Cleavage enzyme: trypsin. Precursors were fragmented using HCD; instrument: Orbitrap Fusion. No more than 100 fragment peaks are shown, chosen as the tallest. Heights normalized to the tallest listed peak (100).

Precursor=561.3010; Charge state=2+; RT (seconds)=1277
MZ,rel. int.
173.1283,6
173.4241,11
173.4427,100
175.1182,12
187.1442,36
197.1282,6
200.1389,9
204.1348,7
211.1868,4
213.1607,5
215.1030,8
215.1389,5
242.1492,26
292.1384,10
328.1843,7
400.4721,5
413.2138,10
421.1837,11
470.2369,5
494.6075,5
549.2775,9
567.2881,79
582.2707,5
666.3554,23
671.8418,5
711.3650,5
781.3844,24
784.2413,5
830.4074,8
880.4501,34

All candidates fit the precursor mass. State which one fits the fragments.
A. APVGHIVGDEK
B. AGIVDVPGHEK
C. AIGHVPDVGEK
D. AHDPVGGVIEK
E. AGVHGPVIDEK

Final answer: B, AGIVDVPGHEK. Count of matched b and y ions: 0 for A, 7 for B, 2 for C, 1 for D and 0 for E.

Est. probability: 99%
Explained peaks: 567.29 is y5 | 880.45 is y8 | 242.15 is b3 | 781.38 is y7 | 666.36 is y6 | 421.18 is internal PGHE | 292.14 is internal PGH | 413.21 is y3 | 549.28 is y5-18 | 215.10 is internal VD | 328.18 is internal IVD | 197.13 is internal VP | 470.24 is y4 | 213.16 is internal IV